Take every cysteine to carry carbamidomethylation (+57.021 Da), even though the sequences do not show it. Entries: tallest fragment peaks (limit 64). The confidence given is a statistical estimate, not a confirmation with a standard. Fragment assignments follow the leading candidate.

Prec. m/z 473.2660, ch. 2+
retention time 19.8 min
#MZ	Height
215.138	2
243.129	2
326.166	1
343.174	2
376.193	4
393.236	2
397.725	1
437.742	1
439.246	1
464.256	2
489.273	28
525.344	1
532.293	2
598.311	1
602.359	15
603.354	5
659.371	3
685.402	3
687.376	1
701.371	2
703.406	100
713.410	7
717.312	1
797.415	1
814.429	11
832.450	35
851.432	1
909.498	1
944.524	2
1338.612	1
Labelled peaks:
| m/z | ion |
|---|---|
| 215.14 | a2 |
| 243.13 | b2 |
| 326.17 | b3-H2O |
| 376.19 | y3 |
| 439.25 | b4-H2O |
| 489.27 | y4 |
| 602.36 | y5 |
| 685.40 | y6-H2O |
| 703.41 | y6 |
| 814.43 | y7-H2O |
| 832.45 | y7 |
Peptide: LETLLNSR
How sure: very strong
Other possibilities: none
Calculated mass: 944.5291 Da
Cleavages seen: 5 of 7
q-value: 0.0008
Taxon: Periconia digitata
Order not shown by the fragments: N6-R8

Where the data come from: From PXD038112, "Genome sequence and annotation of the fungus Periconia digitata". The sample under study is from Periconia digitata. Sample conditions: strain: Y3 (CNCM I-4278); material: mycelium. Cleavage enzyme: trypsin. Analysis was carried out on timsTOF Pro.